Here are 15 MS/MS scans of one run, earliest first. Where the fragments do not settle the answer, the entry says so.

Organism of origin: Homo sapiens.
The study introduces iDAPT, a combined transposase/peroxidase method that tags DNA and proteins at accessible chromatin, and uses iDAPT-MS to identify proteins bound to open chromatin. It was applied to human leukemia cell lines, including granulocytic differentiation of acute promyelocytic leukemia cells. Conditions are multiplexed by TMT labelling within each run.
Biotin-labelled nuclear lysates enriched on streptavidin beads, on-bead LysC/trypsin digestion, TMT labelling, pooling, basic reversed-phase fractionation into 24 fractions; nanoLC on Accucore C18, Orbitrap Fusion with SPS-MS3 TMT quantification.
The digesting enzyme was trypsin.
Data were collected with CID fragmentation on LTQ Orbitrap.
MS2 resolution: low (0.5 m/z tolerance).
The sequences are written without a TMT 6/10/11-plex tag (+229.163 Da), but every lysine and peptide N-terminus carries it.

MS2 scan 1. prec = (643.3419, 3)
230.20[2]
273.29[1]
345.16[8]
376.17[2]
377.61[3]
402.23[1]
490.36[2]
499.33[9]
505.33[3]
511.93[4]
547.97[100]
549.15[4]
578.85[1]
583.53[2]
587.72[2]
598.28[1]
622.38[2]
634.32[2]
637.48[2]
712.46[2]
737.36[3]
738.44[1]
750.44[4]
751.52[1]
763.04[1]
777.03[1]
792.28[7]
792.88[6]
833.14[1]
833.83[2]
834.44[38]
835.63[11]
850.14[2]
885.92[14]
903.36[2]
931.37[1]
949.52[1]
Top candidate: DGPVRPQN(deam)AEEEK (98%)
Backbone bonds with an ion: 9 of 12; Order taken from the database: V4-R5, P6-Q7, A9-E10
Fragment annotation: b1 345.16 | y1 376.17 | b5++ 377.61 | b2 402.23 | b7++ 490.36 | b3 499.33 | y2 505.33 | b8++ 547.97 | y3 634.32 | prec-H2O+++ 637.48 | b11++ 712.46 | b5-NH3 737.36 | b5-NH3 isotope 738.44 | y12++ 792.28 | y5 834.44 | y5 isotope 835.63

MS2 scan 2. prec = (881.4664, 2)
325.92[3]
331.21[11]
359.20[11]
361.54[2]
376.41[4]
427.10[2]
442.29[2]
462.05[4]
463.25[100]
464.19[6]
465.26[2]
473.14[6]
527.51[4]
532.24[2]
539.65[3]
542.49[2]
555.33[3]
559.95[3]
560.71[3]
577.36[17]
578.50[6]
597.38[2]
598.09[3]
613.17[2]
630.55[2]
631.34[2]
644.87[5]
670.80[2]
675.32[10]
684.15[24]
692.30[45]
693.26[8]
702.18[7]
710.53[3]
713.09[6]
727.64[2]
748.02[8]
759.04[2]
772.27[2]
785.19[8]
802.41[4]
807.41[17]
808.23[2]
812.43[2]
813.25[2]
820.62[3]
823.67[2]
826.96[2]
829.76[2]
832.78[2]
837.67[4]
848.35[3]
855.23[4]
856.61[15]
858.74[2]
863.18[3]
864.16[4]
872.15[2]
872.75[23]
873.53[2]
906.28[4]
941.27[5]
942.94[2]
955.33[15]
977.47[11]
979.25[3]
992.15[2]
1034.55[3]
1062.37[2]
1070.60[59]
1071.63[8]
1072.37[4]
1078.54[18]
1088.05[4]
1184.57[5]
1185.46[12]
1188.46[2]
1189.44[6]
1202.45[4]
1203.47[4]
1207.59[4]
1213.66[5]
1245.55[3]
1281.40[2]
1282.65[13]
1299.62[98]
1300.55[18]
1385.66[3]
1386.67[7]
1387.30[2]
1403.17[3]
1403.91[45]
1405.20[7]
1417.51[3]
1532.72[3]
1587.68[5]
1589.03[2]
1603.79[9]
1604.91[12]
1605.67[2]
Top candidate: EPVETAVDNN(deam)SK (95%); alternatively EPVETAVDN(deam)NSK (5%)
Backbone bonds with an ion: 10 of 11; Order taken from the database: P2-V3
Fragment annotation under the best match: a1 331.21 | b1 359.20 | y1 376.41 | y2 463.25 | y2 isotope 464.19 | b3 555.33 | y4-NH3 675.32 | b4 684.15 | y4 692.30 | y4 isotope 693.26 | b5 785.19 | y5 807.41 | y5 isotope 808.23 | b6 856.61 | prec-H2O++ 872.75 | b7 955.33 | y7 977.47 | b8 1070.60 | b8 isotope 1071.63 | y8 1078.54 | b9 1184.57 | y9 1207.59 | b10-NH3 1282.65 | b10 1299.62 | b10 isotope 1300.55 | y11-H2O 1385.66 | y11 1403.91

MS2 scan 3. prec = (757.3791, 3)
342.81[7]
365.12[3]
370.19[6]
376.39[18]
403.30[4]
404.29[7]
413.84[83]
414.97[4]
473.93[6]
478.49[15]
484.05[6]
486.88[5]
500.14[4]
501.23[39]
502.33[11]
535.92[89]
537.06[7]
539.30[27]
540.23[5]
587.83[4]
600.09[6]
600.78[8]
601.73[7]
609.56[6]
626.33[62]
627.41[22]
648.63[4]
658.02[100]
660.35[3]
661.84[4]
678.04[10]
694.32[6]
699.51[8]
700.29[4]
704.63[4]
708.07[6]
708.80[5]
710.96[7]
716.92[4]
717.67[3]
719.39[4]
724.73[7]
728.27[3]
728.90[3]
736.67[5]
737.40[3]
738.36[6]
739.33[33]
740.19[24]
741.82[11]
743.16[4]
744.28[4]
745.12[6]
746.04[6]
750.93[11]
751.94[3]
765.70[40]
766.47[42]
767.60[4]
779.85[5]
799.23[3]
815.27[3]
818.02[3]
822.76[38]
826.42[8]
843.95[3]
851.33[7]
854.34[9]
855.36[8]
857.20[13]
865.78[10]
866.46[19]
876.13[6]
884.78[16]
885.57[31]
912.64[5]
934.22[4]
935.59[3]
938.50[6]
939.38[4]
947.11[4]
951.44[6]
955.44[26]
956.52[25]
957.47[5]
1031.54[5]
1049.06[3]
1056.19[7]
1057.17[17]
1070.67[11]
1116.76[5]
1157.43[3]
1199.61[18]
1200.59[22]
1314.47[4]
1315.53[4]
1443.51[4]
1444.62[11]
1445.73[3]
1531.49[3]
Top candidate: RDPLDEDEDTDISYK at M+1 (99%)
Backbone bonds with an ion: 8 of 14; Order taken from the database: R1-D2, P3-L4, E6-T10
Fragment annotation: y4++ 370.19 | y1 376.39 | b5++ 413.84 | b6++ or y6++ 478.49 | b2 501.23 | b2 isotope 502.33 | y7++ or b7++ 535.92 | y2 539.30 | y2 isotope 540.23 | y8++ or b8++ 600.78 | y3 626.33 | y3 isotope 627.41 | y9++ or b9++ 658.02 | b10-H2O++ 699.51 | y4 739.33 | prec-H2O+++ 750.93 | b11++ 765.70 | y11++ 779.85 | b12++ 822.76 | b5 826.42 | y5 854.34 | b13-H2O++ or b13-NH3++ 857.20 | b13++ 865.78 | y13++ 884.78 | b6 or y6 955.44 | y7 or b7 1070.67 | y8 or b8 1199.61

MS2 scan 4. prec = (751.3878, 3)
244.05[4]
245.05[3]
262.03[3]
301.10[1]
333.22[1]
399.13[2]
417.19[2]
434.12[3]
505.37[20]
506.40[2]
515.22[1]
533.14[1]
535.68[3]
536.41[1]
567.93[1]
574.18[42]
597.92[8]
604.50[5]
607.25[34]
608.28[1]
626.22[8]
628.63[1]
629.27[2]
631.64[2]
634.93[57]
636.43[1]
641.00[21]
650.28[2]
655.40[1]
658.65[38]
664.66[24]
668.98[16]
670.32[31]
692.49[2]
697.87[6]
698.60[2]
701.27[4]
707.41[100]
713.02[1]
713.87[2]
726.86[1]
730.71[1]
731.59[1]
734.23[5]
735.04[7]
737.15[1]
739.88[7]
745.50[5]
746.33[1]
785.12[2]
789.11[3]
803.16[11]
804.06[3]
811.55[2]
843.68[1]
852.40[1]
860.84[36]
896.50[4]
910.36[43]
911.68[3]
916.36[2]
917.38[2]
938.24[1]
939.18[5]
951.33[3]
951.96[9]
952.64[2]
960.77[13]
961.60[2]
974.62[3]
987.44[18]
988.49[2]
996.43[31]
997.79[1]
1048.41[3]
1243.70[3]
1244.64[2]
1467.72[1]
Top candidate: QLVARPDVVEMHDVTAQD (99%)
Backbone bonds with an ion: 9 of 17; Order taken from the database: Q1-D7, M11-H12
Fragment annotation: y2-H2O 244.05 | y2 262.03 | y4 434.12 | b7++ 505.37 | b13+++ 574.18 | b9++ 604.50 | b14+++ 607.25 | b15+++ 641.00 | b16+++ 664.66 | b10++ 668.98 | b17+++ 707.41 | prec-H2O+++ 745.50 | b12++ 803.16 | b13++ 860.84 | b14++ 910.36 | y8 916.36 | y17-H2O++ 939.18 | b15-NH3++ or b15-H2O++ 951.96 | b15++ 960.77 | b16-H2O++ or b16-NH3++ 987.44 | b16++ 996.43 | y11 1243.70 | y11 isotope 1244.64

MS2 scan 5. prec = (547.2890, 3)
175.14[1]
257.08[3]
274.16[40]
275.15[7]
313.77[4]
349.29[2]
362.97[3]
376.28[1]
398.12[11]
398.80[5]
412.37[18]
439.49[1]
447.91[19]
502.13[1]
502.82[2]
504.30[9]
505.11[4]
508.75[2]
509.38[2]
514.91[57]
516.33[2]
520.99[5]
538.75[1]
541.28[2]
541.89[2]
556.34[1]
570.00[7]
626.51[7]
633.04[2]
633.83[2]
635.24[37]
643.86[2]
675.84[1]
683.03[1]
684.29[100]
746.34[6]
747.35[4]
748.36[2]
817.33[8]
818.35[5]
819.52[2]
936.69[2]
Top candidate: RGS(ph)NVALMLDVR (85%)
Backbone bonds with an ion: 5 of 11; Order taken from the database: R1-V5, L9-D10, V11-R12
Fragment annotation: y2 274.16 | b4-H3PO4++ 313.77 | b6-H3PO4++ 398.80 | b5++ 412.37 | b6++ 447.91 | b7++ 504.30 | prec-H3PO4+++ 514.91 | b8-H3PO4++ 520.99 | b8++ 570.00 | b10-H3PO4++ 635.24 | b10++ or b11-H3PO4++ 684.29 | y6 746.34 | y7 817.33 | y7 isotope 818.35

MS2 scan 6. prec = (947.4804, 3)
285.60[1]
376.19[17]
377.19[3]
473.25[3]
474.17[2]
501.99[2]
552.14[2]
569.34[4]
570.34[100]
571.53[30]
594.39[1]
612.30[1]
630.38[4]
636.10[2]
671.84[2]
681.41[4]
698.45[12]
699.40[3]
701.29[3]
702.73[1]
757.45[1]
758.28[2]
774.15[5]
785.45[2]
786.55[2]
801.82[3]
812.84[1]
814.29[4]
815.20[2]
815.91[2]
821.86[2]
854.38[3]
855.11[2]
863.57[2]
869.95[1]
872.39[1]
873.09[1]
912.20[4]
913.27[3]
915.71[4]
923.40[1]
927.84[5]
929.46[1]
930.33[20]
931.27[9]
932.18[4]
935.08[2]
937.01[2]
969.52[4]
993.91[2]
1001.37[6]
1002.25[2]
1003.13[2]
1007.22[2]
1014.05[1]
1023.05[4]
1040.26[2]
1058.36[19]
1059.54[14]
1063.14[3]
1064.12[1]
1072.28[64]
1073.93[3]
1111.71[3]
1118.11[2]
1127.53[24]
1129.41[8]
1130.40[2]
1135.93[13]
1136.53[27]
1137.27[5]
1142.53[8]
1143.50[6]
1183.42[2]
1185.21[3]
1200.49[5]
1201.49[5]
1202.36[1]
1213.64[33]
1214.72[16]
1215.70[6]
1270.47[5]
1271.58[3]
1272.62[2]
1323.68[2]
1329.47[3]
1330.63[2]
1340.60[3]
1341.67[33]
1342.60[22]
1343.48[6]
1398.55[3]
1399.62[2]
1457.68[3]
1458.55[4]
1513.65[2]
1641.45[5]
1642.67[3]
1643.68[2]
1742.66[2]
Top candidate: AAAEELQEAAGAGDGATEN(deam)GVQPPK (30%); alternatively AAAEELQ(deam)EAAGAGDGATENGVQPPK (5%)
Fragment annotation under the best match: y1 376.19 | y1 isotope 377.19 | y2 473.25 | y3 570.34 | y3 isotope 571.53 | y4-NH3 681.41 | y4 698.45 | y4 isotope 699.40 | b5 701.29 | y6 854.38 | y7 969.52 | b21++ 1072.28 | b22++ 1135.93 | b9 1142.53 | b9 isotope 1143.50 | b10 1213.64 | b10 isotope 1214.72 | b12-H2O 1323.68 | b12 1341.67 | b12 isotope 1342.60 | b13 1398.55 | b13 isotope 1399.62 | b14 1513.65 | b17 1742.66

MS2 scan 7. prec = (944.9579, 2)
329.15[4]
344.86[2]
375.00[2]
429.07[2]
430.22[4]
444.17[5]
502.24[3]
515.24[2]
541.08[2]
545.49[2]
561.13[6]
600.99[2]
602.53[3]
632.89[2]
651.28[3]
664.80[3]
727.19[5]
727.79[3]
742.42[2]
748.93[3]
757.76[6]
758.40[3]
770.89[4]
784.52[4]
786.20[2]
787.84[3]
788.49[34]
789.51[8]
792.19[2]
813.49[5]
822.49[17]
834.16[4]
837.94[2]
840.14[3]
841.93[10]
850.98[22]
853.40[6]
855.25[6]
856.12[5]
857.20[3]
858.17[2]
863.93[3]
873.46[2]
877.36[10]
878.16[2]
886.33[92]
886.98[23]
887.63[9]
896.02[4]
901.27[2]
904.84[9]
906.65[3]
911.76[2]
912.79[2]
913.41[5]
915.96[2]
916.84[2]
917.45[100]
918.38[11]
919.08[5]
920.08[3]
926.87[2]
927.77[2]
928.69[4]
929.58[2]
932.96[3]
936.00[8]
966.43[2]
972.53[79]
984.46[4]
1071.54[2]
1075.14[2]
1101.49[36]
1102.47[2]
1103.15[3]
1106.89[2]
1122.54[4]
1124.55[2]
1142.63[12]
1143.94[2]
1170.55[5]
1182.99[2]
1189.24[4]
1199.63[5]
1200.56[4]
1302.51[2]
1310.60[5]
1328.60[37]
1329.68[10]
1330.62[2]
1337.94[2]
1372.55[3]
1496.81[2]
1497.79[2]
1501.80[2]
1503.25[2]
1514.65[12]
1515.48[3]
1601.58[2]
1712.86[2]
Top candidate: VTN(deam)GSVEPQGEWEGAV (98%)
Backbone bonds with an ion: 9 of 15; Order taken from the database: G4-V6, P8-Q9, E13-V16
Fragment annotation: b1 329.15 | y4 375.00 | b2 430.22 | b3 545.49 | y5 561.13 | b6 788.49 | b6 isotope 789.51 | b7 917.45 | b7 isotope 918.38 | prec-H2O++ 936.00 | y9 972.53 | y10 1101.49 | y10 isotope 1102.47 | b9 1142.63 | b10 1199.63 | b11-H2O 1310.60 | b11 1328.60 | b11 isotope 1329.68 | b12 1514.65 | b12 isotope 1515.48

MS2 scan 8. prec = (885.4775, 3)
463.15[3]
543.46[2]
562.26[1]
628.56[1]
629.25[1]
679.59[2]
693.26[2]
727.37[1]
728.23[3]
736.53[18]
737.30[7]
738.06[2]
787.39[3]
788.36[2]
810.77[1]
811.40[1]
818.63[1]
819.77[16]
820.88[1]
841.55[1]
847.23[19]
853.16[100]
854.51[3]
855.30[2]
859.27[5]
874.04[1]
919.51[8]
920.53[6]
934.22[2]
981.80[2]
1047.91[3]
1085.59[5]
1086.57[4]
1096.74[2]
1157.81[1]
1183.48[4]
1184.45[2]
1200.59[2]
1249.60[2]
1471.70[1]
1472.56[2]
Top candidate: LSKPPFQTNPS(ph)PEMVSK (99%)
Backbone bonds with an ion: 5 of 16; Order taken from the database: L1-K3, P4-T8, P10-S11, P12-V15, S16-K17
Fragment annotation: y2 463.15 | b8++ 679.59 | b9++ 736.53 | b3 787.39 | b11-H3PO4++ 819.77 | prec-H3PO4+++ 853.16 | b11-H2O++ 859.27 | y6 919.51 | y6 isotope 920.53 | y14++ 934.22 | b15-H3PO4++ 1047.91 | y8-H3PO4 1085.59 | y8 1183.48 | y8 isotope 1184.45

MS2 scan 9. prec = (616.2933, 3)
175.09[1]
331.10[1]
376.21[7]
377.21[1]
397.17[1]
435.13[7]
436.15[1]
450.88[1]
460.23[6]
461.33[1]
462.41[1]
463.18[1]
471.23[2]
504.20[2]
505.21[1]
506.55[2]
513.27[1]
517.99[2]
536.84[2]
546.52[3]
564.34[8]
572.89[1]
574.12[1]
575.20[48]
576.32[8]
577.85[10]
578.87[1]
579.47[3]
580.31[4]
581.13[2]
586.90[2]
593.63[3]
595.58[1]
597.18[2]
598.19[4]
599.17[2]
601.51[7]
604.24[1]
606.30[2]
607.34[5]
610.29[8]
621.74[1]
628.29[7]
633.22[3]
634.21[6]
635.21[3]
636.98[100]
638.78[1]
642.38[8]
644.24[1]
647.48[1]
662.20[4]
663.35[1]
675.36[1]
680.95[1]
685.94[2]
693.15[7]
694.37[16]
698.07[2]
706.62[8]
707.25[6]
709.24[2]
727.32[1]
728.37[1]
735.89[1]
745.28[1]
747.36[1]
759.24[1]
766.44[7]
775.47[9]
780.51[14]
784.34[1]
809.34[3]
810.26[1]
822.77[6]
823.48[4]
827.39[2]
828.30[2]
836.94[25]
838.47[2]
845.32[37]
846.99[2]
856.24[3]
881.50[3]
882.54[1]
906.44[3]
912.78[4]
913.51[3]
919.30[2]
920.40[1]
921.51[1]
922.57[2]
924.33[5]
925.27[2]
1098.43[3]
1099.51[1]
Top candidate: TEDSLMPEEEFLR with a sodium ion in place of a proton (+21.982 Da) (unlocalised) (90%)
Fragment annotation: y3 435.13 | y3 isotope 436.15 | b2 460.23 | b2 isotope 461.33 | y7++ 471.23 | y4 564.34 | b3 575.20 | b3 isotope 576.32 | b8++ 577.85 | y10++ 636.98 | b9++ 642.38 | b4 662.20 | b4 isotope 663.35 | y11++ 694.37 | b10++ 706.62 | b5 775.47 | b11++ 780.51 | b12++ 836.94 | b6 906.44

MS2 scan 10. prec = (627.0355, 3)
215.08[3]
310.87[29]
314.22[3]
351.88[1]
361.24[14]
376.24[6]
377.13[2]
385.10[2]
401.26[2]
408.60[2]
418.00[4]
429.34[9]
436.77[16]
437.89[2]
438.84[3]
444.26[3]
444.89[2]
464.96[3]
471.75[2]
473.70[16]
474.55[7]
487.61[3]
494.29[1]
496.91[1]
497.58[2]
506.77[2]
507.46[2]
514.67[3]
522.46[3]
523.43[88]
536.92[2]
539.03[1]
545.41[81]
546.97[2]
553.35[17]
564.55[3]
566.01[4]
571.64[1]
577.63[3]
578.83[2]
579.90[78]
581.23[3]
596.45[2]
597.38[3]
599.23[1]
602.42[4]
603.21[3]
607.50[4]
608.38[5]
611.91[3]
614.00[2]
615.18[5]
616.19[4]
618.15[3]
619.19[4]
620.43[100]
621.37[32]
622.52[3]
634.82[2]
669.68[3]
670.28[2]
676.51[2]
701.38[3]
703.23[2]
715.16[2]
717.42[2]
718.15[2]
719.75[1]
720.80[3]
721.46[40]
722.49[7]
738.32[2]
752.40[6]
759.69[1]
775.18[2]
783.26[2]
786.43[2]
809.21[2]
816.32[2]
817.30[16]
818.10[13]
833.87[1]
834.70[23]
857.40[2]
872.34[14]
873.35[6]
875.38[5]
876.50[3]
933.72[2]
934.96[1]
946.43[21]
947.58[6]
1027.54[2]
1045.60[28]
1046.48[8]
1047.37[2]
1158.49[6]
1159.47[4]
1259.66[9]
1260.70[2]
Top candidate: TITGN(deam)SAAVITPFK (95%)
Backbone bonds with an ion: 9 of 13; Order taken from the database: G4-A7, P12-F13
Fragment annotation: y3++ 310.87 | y4++ 361.24 | y1 376.24 | y1 isotope 377.13 | b7-H2O++ 429.34 | b2 444.26 | b8++ 473.70 | y2 or b9++ 523.43 | b3 545.41 | b10++ 579.90 | y3 620.43 | y3 isotope 621.37 | y4 721.46 | y4 isotope 722.49 | b13++ 752.40 | y13++ 775.18 | b6-H2O 786.43 | y5 834.70 | b7 875.38 | b7 isotope 876.50 | y6 933.72 | b8 946.43 | b8 isotope 947.58 | b9 1045.60 | b9 isotope 1046.48 | b11 1259.66 | b11 isotope 1260.70

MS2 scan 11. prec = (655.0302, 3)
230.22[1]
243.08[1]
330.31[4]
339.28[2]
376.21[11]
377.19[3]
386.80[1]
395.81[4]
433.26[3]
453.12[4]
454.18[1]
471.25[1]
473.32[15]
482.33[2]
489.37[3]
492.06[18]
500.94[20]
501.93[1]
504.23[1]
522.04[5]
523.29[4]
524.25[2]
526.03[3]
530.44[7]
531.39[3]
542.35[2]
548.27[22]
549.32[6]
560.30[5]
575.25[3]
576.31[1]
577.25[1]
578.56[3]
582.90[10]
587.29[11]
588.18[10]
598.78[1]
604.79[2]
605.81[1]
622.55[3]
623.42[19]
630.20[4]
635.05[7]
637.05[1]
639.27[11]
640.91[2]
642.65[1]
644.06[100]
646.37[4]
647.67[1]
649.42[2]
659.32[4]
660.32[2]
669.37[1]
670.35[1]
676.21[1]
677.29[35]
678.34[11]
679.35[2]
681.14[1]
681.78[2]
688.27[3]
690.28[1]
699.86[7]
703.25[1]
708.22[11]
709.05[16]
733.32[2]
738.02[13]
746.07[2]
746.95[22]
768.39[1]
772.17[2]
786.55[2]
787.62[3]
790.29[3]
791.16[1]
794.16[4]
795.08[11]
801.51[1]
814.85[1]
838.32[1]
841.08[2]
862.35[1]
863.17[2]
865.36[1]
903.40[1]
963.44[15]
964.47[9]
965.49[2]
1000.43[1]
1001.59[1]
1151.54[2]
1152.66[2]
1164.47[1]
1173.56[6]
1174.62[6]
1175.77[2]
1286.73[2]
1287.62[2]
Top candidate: FVVDGDTPLIEN(deam)GK (98%)
Backbone bonds with an ion: 8 of 13; Order taken from the database: D4-T7, P8-L9
Fragment annotation: y4++ 339.28 | y1 376.21 | b1 377.19 | y5++ 395.81 | y2 433.26 | b7-H2O++ 473.32 | b7++ 482.33 | y7++ 500.94 | y8-H2O++ 542.35 | y3 548.27 | y3 isotope 549.32 | b3 575.25 | b3 isotope 576.31 | b9++ 587.29 | b10++ 644.06 | y4-H2O 659.32 | y4 677.29 | y4 isotope 678.34 | b11++ 708.22 | y5 790.29 | y5 isotope 791.16 | b7 963.44 | b7 isotope 964.47 | b9 1173.56 | b9 isotope 1174.62

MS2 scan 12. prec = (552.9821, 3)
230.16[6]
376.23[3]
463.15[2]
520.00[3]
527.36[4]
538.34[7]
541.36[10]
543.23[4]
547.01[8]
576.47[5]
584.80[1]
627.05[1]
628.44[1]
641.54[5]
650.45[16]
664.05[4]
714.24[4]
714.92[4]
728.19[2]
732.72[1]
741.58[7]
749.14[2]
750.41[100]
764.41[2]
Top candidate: TASWLAAELSK, carrying a sodium ion in place of a proton (+21.982 Da) at an undetermined site (40%)
Fragment annotation: y1 376.23 | y2 463.15 | b8++ 541.36 | prec-H2O+++ 547.01 | b10++ 641.54 | y10++ 664.05

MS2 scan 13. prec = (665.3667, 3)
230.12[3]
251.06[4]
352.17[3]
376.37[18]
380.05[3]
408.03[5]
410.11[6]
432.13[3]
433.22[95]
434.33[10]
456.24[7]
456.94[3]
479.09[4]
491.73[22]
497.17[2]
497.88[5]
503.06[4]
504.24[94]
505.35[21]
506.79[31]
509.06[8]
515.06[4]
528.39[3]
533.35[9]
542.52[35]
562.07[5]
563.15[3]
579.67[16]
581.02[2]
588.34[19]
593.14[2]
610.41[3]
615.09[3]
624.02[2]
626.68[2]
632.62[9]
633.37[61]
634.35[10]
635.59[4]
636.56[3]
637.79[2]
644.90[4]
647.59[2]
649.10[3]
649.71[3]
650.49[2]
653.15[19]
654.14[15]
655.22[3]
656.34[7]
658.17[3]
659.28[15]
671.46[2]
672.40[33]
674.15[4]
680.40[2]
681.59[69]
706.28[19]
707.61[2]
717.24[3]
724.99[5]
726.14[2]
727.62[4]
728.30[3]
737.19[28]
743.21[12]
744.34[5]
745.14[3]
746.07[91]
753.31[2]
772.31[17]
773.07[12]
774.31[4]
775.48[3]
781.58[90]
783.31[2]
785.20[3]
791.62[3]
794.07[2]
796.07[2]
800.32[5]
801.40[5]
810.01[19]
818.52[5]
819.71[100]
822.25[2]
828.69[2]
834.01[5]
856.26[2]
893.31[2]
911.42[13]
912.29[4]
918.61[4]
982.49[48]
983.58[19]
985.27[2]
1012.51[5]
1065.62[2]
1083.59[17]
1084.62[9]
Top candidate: YISLIYTN(deam)YEAGK (98%)
Backbone bonds with an ion: 8 of 12; Order taken from the database: Y1-L4, N8-Y9
Fragment annotation: y1 376.37 | y2 433.22 | y2 isotope 434.33 | b6++ 491.73 | y3 504.24 | y3 isotope 505.35 | y7++ 506.79 | b7-H2O++ 533.35 | b7++ 542.52 | y8++ 588.34 | y4 633.37 | y4 isotope 634.35 | prec-H2O+++ 659.28 | b9-H2O++ 672.40 | b9++ 681.59 | b4 706.28 | b10++ 746.07 | b11-H2O++ 772.31 | b11++ 781.58 | b12++ 810.01 | b5 819.71 | y6 911.42 | y6 isotope 912.29 | b6 982.49 | b6 isotope 983.58 | y7 1012.51 | b7 1083.59 | b7 isotope 1084.62

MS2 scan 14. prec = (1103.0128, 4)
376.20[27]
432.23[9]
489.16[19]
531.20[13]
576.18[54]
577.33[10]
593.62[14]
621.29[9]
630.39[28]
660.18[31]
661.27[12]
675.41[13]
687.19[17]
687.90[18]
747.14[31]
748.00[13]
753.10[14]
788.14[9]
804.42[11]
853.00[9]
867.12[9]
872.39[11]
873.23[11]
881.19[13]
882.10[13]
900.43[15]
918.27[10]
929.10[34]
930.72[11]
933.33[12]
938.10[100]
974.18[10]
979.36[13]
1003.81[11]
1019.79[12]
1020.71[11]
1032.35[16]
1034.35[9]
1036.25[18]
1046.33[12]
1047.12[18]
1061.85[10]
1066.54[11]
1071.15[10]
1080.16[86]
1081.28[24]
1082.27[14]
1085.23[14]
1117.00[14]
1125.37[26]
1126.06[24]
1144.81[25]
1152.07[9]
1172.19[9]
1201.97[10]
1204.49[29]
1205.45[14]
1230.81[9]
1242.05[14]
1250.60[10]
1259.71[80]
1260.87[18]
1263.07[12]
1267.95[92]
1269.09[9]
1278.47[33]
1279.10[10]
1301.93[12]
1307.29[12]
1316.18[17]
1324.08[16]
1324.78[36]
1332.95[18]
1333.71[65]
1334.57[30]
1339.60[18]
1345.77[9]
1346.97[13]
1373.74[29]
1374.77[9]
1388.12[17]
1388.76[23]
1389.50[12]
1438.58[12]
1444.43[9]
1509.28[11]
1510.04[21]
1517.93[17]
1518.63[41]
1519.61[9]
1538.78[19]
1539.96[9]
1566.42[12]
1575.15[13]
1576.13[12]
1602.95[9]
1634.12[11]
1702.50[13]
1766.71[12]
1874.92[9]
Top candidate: MAVESPSDSAEN(deam)GQQIMDEPMGEEEINPQTEEVSIK at M+1 (80%)
Fragment annotation: y1 376.20 | b2 432.23 | y2 489.16 | b3 531.20 | y3 576.18 | y3 isotope 577.33 | y9++ 630.39 | b4 660.18 | b4 isotope 661.27 | y4 675.41 | b5 747.14 | b5 isotope 748.00 | y5 804.42 | y6 933.33 | y7 1034.35 | b8 1046.33 | y17++ 1080.16 | b19++ 1125.37 | y18++ 1144.81 | y19++ 1201.97 | b10 1204.49 | b10 isotope 1205.45 | y9 1259.71 | y9 isotope 1260.87 | b22++ or y20++ 1267.95 | b11 1333.71 | b11 isotope 1334.57 | y10 1373.74 | y10 isotope 1374.77 | y22++ or b24-H2O++ 1388.12 | b26-H2O++ 1509.28 | b26++ 1518.63 | b27++ 1575.15 | y26++ 1602.95 | y32++ or b16 1874.92

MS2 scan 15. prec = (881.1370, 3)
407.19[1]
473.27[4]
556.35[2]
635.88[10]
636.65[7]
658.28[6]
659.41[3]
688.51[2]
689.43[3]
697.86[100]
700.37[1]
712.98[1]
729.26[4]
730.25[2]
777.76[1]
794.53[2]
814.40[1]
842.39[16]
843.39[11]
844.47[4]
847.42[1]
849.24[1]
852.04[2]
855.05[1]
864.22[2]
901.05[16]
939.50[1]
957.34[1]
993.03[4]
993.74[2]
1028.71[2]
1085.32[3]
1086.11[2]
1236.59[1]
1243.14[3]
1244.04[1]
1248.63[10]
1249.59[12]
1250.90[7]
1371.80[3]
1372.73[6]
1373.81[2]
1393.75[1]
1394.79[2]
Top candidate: QGQDAIPPPDPGEQIFNLPK plus a sodium ion in place of a proton (+21.982 Da), site not determined (40%)
Fragment annotation: y2 473.27 | b4 658.28 | b4 isotope 659.41 | y10++ 697.86 | b5 729.26 | b5 isotope 730.25 | y12-H2O++ 794.53 | b6 842.39 | b6 isotope 843.39 | b7 939.50 | y16++ 993.03 | b10 1248.63 | y10 1393.75